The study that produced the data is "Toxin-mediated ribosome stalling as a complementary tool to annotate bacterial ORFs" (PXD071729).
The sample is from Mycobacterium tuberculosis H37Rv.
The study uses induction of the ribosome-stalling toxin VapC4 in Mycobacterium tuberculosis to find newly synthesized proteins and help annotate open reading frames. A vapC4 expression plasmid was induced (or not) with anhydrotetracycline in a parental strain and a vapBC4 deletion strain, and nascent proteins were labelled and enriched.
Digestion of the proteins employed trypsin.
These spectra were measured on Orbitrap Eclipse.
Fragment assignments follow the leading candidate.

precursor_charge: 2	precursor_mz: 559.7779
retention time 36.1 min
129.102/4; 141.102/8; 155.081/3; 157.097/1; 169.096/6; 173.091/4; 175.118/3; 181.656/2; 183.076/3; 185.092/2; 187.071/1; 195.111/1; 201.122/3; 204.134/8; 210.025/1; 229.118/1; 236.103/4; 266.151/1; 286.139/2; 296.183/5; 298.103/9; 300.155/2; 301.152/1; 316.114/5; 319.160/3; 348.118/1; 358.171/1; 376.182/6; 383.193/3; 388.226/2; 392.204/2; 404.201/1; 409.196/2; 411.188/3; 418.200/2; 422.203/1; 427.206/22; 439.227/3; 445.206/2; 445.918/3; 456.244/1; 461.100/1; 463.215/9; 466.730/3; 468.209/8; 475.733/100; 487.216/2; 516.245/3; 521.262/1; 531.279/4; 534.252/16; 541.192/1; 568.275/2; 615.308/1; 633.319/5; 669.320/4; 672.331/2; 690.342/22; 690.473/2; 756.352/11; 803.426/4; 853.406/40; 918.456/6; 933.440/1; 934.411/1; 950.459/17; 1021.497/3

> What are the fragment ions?
- 175.12: y1 +R
- 439.23: y3 +YT
- 568.28: y4 +E
- 669.32: y5 +T
- 756.35: y6 +S
- 853.41: y7 +P
- 427.21: y7 2+
- 950.46: y8 +P
- 475.73: y8 2+
- 1021.50: y9 +A
- 169.10: b2 +PA
- 266.15: b3 +P
- 422.20: y3-NH3
- 418.20: y7-H2O 2+
- 933.44: y8-NH3
- 466.73: y8-H2O 2+
- 141.10: a2
- 157.10: internal PS-CO
- 185.09: internal PS
- 195.11: internal PP
- 286.14: internal PST
- 383.19: internal PPST

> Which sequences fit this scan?
PAPPSTEYTR
Match confidence: 0.99

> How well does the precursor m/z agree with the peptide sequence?
The calculated m/z is 559.7775, so the error is +0.8 ppm.